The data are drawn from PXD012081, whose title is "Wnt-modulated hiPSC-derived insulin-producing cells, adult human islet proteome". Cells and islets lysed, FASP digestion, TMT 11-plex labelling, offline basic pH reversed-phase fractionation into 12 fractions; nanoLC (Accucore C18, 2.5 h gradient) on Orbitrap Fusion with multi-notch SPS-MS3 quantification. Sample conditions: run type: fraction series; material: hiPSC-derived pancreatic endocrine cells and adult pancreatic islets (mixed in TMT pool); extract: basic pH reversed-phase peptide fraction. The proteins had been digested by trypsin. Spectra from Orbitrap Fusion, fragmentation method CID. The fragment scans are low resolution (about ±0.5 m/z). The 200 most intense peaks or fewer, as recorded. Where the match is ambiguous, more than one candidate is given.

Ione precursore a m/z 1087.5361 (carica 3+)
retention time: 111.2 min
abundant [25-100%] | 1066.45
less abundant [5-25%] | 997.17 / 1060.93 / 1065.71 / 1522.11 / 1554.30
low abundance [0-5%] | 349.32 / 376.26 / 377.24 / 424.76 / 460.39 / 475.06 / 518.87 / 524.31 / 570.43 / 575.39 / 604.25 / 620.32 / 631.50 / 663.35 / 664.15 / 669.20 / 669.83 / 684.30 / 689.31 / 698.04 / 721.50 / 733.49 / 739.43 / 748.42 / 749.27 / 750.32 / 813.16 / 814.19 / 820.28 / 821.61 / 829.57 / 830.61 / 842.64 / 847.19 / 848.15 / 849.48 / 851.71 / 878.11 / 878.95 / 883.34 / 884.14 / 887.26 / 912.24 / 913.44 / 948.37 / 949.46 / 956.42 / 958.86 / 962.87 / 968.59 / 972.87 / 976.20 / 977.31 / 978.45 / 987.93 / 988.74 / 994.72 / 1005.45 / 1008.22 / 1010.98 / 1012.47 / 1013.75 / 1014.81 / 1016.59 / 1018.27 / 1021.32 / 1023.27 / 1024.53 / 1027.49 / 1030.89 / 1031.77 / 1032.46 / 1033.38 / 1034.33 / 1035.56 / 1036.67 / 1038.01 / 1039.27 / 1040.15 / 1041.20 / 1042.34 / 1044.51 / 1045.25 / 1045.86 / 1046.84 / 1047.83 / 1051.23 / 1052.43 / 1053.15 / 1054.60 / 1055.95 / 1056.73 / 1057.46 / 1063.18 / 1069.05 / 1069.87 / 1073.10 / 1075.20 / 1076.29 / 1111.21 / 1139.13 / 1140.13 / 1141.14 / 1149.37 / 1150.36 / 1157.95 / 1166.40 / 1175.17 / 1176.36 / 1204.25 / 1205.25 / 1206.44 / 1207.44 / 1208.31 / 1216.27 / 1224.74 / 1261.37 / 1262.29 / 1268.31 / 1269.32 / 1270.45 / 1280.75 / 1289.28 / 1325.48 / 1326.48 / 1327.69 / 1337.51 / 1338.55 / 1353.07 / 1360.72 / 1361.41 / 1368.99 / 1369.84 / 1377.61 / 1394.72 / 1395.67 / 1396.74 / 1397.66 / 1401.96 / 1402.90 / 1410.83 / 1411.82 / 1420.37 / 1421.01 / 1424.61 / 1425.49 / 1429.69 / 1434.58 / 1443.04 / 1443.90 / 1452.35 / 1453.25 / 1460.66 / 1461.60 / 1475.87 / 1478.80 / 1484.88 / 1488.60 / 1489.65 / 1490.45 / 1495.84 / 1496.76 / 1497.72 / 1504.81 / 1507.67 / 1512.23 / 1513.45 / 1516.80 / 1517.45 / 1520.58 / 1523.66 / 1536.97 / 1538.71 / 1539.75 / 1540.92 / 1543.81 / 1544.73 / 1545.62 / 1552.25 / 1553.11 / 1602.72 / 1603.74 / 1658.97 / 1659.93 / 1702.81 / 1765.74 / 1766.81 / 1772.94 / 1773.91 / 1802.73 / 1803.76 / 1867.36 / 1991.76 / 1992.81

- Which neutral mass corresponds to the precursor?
  Neutral mass = 3 × (m/z − 1.00728) = 3259.586 Da.

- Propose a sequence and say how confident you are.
  [+229.1629]-FM[+15.9949]C[+57.0215]EVQVEGYNYTGMGNSTNK[+229.1629]K[+229.1629]
Conf.: 0.99

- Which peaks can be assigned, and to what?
  1035.56 y5, 1206.44 y7, 1394.72 y9, 748.42 y10^2+, 887.26 y12^2+, 997.17 y14^2+, 1175.17 y17^2+, 1224.74 y18^2+, 912.24 b5, 1040.15 b6, 1139.13 b7, 1268.31 b8, 913.44 b5 isotope, 1036.67 y5 isotope, 1041.20 b6 isotope, 1140.13 b7 isotope, 1269.32 b8 isotope, 1395.67 y9 isotope

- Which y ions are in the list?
  y5, y7, y9, y10, y12, y14, y17 and y18.

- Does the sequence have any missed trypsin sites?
  It contains 1, located after K21.